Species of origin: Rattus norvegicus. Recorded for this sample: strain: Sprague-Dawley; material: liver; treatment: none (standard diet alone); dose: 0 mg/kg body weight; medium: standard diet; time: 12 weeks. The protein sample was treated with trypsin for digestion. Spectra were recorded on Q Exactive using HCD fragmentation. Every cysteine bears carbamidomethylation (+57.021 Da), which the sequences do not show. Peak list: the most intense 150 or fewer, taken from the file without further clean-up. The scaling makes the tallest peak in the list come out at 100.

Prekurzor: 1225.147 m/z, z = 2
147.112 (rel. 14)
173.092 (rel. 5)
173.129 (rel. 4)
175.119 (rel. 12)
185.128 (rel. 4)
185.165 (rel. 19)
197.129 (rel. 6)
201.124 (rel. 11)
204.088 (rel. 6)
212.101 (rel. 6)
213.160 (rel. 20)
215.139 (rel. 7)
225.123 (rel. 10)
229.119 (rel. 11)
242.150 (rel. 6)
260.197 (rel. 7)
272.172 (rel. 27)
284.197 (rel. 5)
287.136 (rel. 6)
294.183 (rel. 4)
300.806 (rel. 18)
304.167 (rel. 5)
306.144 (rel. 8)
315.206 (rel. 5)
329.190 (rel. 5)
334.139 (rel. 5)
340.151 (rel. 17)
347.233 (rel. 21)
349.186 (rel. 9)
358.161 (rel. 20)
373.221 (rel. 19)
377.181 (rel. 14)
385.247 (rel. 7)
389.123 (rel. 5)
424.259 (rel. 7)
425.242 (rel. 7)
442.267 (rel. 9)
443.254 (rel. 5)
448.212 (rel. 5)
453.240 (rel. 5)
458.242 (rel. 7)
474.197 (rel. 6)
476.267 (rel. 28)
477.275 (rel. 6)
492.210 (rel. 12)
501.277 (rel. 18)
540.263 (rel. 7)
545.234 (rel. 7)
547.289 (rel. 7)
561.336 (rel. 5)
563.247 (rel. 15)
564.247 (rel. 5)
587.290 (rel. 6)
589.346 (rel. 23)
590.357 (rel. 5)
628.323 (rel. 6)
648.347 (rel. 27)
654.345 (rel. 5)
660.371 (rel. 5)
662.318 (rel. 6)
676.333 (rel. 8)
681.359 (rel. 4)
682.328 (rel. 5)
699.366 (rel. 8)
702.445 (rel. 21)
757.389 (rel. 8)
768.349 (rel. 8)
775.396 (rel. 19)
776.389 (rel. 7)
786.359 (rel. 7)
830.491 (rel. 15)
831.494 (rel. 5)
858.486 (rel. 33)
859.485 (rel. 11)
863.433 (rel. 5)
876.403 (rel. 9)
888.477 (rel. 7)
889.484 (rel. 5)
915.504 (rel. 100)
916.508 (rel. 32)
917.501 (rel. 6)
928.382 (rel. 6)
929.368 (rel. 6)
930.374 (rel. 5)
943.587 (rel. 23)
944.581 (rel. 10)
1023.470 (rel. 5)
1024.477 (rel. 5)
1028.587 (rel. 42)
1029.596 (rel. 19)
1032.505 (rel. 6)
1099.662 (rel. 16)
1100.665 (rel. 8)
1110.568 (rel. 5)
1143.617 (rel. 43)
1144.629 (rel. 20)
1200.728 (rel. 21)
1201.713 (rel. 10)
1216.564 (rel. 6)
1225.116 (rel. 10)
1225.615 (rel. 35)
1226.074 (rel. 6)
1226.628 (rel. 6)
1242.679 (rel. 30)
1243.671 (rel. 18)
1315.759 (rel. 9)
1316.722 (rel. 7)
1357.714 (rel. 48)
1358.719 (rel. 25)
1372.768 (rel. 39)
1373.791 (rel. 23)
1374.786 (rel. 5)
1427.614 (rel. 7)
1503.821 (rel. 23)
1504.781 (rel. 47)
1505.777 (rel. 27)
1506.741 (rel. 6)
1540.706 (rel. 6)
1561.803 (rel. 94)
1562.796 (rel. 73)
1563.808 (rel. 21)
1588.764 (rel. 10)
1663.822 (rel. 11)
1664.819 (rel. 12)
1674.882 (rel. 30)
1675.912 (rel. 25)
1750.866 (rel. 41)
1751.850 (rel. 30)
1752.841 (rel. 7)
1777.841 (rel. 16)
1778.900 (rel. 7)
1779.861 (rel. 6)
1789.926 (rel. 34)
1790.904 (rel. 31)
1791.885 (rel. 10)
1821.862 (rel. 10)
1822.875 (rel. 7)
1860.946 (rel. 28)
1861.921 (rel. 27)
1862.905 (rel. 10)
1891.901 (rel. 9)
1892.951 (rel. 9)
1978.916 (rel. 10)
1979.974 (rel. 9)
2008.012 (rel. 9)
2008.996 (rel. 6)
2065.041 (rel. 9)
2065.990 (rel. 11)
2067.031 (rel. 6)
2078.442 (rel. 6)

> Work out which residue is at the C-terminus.
It is arginine (R).

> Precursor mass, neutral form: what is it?
2448.279 Da, found by subtracting 1.00728 from the m/z and multiplying the difference by 2.

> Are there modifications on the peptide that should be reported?
No, none to report.

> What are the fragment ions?
175.119 y1 +R
272.172 y2 +P
373.221 y3 +T
501.277 y4 +Q
648.347 y5 +F
858.486 y7 +PL
915.504 y8 +G
1028.587 y9 +I
1143.617 y10 +D
1242.679 y11 +V
1357.714 y12 +D
1504.781 y13 +F
1561.803 y14 +G
1674.882 y15 +L
1789.926 y16 +D
1860.946 y17 +A
2008.012 y18 +F
2065.041 y19 +G
213.160 b2 +VI
284.197 b3 +A
385.247 b4 +T
442.267 b5 +G
660.371 b7 +FA
775.396 b8 +D
888.477 b9 +L
1110.568 y21-NH3++
424.259 b5-H2O
757.389 b8-H2O
185.165 a2
173.092 AT internal
185.128 IA internal
201.124 DL-CO internal
229.119 DL internal
306.144 TGF internal
334.139 FAD internal
377.181 FQT internal
859.485 y7 isotope
889.484 b9 isotope
916.508 y8 isotope
1029.596 y9 isotope
1144.629 y10 isotope
1358.719 y12 isotope
1505.777 y13 isotope
1562.796 y14 isotope
1563.808 y14 2nd isotope

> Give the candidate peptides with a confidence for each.
VIATGFADLGFDVDIGPLFQTPR
Reliability: confident, 99%

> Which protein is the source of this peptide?
Methylmalonyl-CoA mutase, mitochondrial (Mmut, D3ZKG1), residues 716 to 738.